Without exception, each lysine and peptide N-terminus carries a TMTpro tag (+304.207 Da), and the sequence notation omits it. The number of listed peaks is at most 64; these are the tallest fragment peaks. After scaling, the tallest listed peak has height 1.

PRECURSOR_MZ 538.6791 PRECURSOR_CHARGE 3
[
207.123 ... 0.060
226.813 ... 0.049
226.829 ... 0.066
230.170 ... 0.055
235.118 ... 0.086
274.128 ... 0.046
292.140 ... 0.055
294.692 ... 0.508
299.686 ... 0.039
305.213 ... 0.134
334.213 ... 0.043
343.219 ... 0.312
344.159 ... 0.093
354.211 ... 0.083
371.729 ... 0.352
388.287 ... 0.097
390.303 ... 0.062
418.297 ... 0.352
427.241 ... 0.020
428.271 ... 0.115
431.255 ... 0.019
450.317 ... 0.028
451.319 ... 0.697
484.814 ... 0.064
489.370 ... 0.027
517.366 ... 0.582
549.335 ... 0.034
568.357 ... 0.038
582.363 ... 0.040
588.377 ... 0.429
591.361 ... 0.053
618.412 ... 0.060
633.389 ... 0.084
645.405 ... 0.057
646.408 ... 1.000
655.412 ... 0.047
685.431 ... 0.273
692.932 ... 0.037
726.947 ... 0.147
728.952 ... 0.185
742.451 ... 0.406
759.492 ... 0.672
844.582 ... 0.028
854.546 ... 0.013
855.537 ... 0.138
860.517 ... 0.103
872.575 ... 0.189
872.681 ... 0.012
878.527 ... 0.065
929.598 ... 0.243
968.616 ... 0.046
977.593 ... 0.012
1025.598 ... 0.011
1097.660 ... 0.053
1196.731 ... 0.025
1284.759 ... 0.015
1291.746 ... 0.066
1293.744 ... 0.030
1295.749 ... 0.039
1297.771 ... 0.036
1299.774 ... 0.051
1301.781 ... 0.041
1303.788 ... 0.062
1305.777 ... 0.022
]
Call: LVELLGPHK
ID confidence: near certain
Modified residues: only the fixed ones
Calculated mass: 1613.0162 Da
Explained intensity: 79%
Backbone bonds with an ion: 8 of 8
Matched peaks:
207.123	internal PH-CO
235.118	internal PH
292.140	internal GPH
294.692	y2 2+
305.213	tag ion
343.219	y3 2+
371.729	y4 2+
390.303	a1
418.297	b1
428.271	y5 2+
451.319	y1
484.814	y6 2+
489.370	a2
517.366	b2
549.335	y7 2+
582.363	b8 2+
588.377	y2
618.412	a3
646.408	b3
685.431	y3
742.451	y4
759.492	b4
844.582	a5
855.537	y5
872.575	b5
929.598	b6
968.616	y6
1097.660	y7
1196.731	y8

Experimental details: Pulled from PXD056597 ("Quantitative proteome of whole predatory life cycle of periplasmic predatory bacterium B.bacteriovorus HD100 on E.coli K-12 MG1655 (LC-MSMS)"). The sample was taken from Bdellovibrio bacteriovorus HD100. Experimental condition: strain: HD100 and K-12 MG1655; material: cell pellet; genotype: wild type; medium: Ca/HEPES buffer. Digestion was done with trypsin. Acquired on Orbitrap Fusion Lumos.